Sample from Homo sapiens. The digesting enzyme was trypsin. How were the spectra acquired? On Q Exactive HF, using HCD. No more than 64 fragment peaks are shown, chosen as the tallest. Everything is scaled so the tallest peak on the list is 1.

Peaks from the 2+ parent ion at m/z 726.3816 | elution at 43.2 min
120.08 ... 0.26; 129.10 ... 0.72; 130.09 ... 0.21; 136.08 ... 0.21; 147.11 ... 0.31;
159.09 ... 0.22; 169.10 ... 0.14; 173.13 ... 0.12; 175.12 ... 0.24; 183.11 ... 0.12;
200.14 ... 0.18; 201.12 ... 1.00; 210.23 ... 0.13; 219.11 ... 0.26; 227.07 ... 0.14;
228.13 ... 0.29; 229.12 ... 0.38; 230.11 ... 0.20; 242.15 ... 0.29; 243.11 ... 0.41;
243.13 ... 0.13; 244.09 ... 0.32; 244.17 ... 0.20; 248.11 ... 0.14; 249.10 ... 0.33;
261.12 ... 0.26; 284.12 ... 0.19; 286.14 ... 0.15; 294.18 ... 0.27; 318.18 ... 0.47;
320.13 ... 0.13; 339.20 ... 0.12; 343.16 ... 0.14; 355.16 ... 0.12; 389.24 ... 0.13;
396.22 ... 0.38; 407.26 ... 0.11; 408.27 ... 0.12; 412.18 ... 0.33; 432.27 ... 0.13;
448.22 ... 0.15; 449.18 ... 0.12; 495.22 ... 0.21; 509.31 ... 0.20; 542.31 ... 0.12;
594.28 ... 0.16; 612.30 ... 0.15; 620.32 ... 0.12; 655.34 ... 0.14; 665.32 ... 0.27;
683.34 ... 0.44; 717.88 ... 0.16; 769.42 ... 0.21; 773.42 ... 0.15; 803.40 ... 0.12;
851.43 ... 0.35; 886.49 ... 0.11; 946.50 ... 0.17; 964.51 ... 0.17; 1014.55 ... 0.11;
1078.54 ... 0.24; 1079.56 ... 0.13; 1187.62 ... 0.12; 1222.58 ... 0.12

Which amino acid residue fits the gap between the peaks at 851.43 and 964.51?
Here the gap is 113.08, a match for leucine or isoleucine (L/I) with its residue mass of 113.08.

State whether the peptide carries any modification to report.
No, there is none to report.

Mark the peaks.
m/z 261.12: y2 +QN
m/z 769.42: y7
m/z 169.10: b2 +AP
m/z 355.16: b4 +GE
m/z 683.34: b7 +QTV
m/z 851.43: b9 +PA
m/z 964.51: b10 +L
m/z 243.11: y2-H2O
m/z 244.09: y2-NH3
m/z 655.34: y6-NH3
m/z 665.32: b7-H2O
m/z 946.50: b10-H2O
m/z 284.12: internal PGE
m/z 396.22: internal PALN
m/z 412.18: internal PGEQ
m/z 509.31: internal PALNL
m/z 612.30: internal PGEQTV

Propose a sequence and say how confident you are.
APGEQTVPALNLQN
Reliability: secure, 99%
Runners-up: n/a

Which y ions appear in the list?
y2 and y7.

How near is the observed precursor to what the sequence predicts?
We calculate m/z 726.3781, so the error is +4.8 ppm.

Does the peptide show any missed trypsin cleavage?
There are none.

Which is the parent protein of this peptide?
FACT complex subunit SPT16 (SUPT16H, Q9Y5B9), residues 607 to 620.